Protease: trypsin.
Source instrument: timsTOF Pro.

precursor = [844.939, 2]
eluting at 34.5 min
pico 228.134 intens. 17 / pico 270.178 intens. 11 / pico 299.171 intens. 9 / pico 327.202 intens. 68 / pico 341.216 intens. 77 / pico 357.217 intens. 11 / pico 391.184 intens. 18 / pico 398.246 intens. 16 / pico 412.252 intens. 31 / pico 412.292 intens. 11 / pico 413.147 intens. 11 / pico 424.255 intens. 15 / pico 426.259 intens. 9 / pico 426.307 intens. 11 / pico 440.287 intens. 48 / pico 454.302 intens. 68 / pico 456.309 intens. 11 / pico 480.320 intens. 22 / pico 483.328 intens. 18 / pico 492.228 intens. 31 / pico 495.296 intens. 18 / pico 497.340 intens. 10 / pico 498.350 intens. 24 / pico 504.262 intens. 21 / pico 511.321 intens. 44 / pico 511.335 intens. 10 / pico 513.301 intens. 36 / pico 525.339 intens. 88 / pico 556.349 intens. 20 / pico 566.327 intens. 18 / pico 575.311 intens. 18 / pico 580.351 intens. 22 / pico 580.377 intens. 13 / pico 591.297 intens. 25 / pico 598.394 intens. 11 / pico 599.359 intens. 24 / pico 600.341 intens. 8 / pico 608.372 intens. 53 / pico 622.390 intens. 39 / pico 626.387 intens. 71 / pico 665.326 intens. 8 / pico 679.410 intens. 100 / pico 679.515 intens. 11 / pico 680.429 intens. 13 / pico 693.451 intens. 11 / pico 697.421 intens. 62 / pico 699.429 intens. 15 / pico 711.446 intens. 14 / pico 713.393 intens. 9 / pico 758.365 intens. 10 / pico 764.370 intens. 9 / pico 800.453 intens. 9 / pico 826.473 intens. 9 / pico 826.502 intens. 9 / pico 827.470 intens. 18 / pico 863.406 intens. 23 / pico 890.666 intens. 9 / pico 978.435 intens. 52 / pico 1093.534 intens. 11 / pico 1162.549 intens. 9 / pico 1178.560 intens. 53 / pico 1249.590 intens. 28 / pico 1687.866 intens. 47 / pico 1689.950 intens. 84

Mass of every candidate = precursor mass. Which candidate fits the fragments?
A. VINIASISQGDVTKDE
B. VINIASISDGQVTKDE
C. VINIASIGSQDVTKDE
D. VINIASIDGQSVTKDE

VINIASIDGQSVTKDE, choice D.

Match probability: 99%
Identified fragments:
y3 +KDE: 391.18
y4 +T: 492.23
y5 +V: 591.30
y8 +GQS: 863.41
y9 +D: 978.44
y11 +SI: 1178.56
y12 +A: 1249.59
b3 +VIN: 327.20
b4 +I: 440.29
b5 +A: 511.32
b7 +SI: 711.45
b8 +D: 826.47
b6-H2O: 580.35
a4: 412.29
a5: 483.33
int NIA: 299.17
int INI: 341.22
int INIA: 412.25